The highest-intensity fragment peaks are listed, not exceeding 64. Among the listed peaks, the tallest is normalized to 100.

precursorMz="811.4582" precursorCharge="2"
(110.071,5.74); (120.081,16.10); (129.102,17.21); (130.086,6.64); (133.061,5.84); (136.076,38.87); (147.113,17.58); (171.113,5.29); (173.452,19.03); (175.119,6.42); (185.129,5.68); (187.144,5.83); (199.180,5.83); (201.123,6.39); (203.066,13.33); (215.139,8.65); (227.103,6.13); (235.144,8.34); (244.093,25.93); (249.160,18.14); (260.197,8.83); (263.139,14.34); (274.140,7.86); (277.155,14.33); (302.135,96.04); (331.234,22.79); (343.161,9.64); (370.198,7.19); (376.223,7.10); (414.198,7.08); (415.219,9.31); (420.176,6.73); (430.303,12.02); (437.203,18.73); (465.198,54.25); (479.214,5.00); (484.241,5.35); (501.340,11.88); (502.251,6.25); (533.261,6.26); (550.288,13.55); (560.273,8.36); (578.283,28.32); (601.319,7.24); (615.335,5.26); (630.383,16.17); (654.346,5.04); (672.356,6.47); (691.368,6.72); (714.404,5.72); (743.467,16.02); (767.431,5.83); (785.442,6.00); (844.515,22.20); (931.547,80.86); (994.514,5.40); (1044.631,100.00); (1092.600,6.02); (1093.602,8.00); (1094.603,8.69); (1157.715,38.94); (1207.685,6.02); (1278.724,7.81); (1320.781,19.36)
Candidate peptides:
1. SDVYILSTIEAVALK 99%
Chemical formula: C74H124N16O24
Error: +2.7 ppm
Bond coverage: 13 of 14
Organism: Sulfurospirillum multivorans
Measured neutral mass: 1620.902 Da
Fragment assignments:
* 129.10 = y1-H2O
* 130.09 = y1-NH3
* 136.08 = immonium Y
* 147.11 = y1
* 171.11 = int AV
* 185.13 = int AL
* 187.14 = int TI-CO
* 201.12 = int LS
* 203.07 = b2
* 215.14 = int TI
* 235.14 = int VY-CO
* 249.16 = int YI-CO
* 260.20 = y2
* 263.14 = int VY
* 274.14 = a3
* 277.16 = int YI
* 302.14 = b3
* 331.23 = y3
* 376.22 = int VYI
* 415.22 = int TIEA
* 430.30 = y4
* 437.20 = a4
* 465.20 = b4
* 501.34 = y5
* 550.29 = a5
* 560.27 = b5-H2O
* 578.28 = b5
* 630.38 = y6
* 691.37 = b6
* 743.47 = y7
* 844.52 = y8
* 931.55 = y9
* 1044.63 = y10
* 1157.72 = y11
* 1320.78 = y12

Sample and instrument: The study's record names Sulfurospirillum multivorans and Sulfurospirillum cavolei NBRC 109482. Conditions of this sample: material: cells; extract: crude extract, short SDS gel cleanup. Proteins were digested with trypsin. MS instrument: Orbitrap Fusion | fragmentation: HCD.